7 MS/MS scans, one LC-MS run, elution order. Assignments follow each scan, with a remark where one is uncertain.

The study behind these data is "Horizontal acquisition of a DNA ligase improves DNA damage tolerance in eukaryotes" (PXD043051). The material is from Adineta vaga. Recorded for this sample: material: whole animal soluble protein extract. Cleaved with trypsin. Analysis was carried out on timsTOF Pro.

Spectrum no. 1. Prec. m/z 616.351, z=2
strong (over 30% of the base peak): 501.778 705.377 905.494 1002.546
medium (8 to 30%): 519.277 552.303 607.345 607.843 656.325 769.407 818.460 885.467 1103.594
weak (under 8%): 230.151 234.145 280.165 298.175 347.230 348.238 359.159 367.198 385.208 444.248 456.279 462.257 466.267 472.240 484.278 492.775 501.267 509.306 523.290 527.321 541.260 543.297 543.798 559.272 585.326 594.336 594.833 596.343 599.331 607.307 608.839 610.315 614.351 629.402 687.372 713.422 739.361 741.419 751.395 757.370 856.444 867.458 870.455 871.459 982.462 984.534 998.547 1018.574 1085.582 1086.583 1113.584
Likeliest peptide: unassigned

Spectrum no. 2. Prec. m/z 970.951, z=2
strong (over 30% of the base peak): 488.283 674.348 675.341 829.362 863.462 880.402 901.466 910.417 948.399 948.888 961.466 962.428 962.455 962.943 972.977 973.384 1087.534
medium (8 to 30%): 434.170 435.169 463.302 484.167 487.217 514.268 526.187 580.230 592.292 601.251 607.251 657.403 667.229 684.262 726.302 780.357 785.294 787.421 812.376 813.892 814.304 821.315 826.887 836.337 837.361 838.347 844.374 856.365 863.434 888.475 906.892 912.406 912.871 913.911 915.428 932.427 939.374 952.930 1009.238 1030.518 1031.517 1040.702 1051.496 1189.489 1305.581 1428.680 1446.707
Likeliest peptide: NLN[-17.0265]GDQTQGENIADNGGIK, very weak or N[-17.0265]LNGDQTQGENIADNGGIK, very weak or NLNGDQ[-17.0265]TQGENIADNGGIK, very weak
The site of the modification is ambiguous.
Assigned peaks (first sequence):
488.283	y5
607.251	b6-18
674.348	y7
726.302	b7
780.357	y15^2
787.421	y8
836.337	b8-18
901.466	y9
913.911	y18^2
962.428	prec-17^2
1030.518	y10
1031.517	y10 M+1
1087.534	y11

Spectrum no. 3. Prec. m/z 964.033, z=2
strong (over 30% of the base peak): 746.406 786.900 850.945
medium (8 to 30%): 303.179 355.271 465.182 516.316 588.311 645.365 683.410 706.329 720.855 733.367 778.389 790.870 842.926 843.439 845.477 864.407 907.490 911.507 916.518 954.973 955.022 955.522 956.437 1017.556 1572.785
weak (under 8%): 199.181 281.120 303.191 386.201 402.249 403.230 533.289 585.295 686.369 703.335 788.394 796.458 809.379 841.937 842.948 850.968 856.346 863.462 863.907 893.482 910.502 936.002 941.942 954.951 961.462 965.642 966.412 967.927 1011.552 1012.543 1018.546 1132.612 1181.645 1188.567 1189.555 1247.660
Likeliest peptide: LVK[+14.0157]PTENNTAVTEVID[+14.0157]R, weak or LVK[+14.0157]PTENNTAVTE[+14.0157]VIDR, very weak
The site of the modification is ambiguous.
Assigned peaks (first sequence):
355.271	b3
386.201	NTAV internal
516.316	y4
533.289	b10-17^2
645.365	y5
746.406	y6
778.389	y14-17^2
786.900	y14^2
796.458	b7
845.477	y7
893.482	b8-17
907.490	y16^2
910.502	b8
916.518	y8
955.022	prec-18^2
955.522	prec-17^2
1011.552	b9
1017.556	y9
1181.645	b11
1572.785	y14

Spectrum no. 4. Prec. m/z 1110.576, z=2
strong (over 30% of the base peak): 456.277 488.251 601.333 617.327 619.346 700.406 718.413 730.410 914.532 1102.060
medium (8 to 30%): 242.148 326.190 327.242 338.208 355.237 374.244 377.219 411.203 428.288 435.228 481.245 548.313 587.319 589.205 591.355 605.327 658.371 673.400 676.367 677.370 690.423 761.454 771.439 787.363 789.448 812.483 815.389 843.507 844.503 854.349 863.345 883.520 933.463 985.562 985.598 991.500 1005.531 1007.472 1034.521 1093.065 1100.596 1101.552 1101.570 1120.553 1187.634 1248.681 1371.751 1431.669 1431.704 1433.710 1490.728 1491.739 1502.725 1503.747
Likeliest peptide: none found

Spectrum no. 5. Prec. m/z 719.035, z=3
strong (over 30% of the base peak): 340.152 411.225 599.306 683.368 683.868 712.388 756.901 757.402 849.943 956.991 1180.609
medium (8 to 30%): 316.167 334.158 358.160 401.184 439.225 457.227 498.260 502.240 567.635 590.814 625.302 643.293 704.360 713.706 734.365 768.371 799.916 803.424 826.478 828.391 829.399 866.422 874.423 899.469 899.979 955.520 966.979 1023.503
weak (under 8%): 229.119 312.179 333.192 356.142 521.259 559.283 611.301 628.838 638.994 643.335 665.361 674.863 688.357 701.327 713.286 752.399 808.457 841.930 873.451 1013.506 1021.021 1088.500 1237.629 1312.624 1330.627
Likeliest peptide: EIDVWFK[+57.0215]PEEILTWHR, moderate
Assigned peaks:
229.119	ID internal
312.179	y2
333.192	FK[+57.0215] internal
334.158	WF internal
340.152	b3-18
356.142	PEE internal
358.160	b3
401.184	DVW internal
439.225	b4-18
457.227	b4
498.260	y3
559.283	FK[+57.0215]PE internal
590.814	y9^2
599.306	y4
625.302	b5-18
674.863	y10-17^2
683.368	y10^2
683.868	y10^2 M+1
712.388	y5
756.901	y11^2
757.402	y11^2 M+1
808.457	y6-17
849.943	y12^2
899.469	y13^2
899.979	y13^2 M+1
956.991	y14^2
1180.609	y9
1312.624	b10-18
1330.627	b10

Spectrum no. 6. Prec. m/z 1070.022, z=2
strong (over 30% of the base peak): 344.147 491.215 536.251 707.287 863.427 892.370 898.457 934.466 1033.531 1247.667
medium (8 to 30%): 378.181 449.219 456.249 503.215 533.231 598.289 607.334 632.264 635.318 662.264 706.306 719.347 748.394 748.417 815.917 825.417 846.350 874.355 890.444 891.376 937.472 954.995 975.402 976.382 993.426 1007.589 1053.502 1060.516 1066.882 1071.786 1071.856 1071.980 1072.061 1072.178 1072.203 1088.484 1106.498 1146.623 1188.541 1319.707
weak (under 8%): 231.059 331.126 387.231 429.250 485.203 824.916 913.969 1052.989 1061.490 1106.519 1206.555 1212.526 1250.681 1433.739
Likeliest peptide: DDLFNTN[+0.9840]ATIVADLVSAC[+57.0215]AK, moderate
Assigned peaks:
231.059	b2
331.126	NTN[+0.9840] internal
344.147	b3
378.181	y3
449.219	y4
491.215	b4
536.251	y5
635.318	y6
706.306	b6
748.394	y7
815.917	y16-18^2
824.916	y16^2
825.417	y16^2 M+1
863.427	y8
874.355	b8-18
892.370	b8
898.457	y17^2
934.466	y9
954.995	y18^2
975.402	b9-18
976.382	b9-17
993.426	b9
1033.531	y10
1061.490	prec-17^2
1088.484	b10-18
1106.498	b10
1146.623	y11
1188.541	b11-17
1247.667	y12
1433.739	y14

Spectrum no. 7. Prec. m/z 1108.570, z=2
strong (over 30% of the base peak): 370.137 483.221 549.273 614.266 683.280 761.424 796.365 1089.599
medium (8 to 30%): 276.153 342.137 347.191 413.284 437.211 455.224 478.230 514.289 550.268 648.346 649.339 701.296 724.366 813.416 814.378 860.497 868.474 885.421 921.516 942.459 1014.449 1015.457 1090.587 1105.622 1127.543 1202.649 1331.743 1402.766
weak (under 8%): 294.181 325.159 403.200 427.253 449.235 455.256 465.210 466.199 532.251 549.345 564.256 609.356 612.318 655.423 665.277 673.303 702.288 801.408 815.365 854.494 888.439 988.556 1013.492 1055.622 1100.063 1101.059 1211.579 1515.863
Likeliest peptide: [-18.0106]-ESNGLMSLAELTQVLVAMAEK, moderate
Assigned peaks:
276.153	y2
347.191	y3
370.137	b4
403.200	MSLA internal
427.253	LAEL internal
455.224	a5
465.210	b5-18
466.199	b5-17
478.230	y4
483.221	b5
532.251	y5-17
549.273	y5
614.266	b6
648.346	y6
673.303	a7
683.280	b7-18
701.296	b7
761.424	y7
796.365	b8-18
814.378	b8
860.497	y8
885.421	b9
988.556	y9
1014.449	b10
1089.599	y10
1100.063	prec-17^2
1127.543	b11
1211.579	b12-17
1331.743	y12
1402.766	y13
1515.863	y14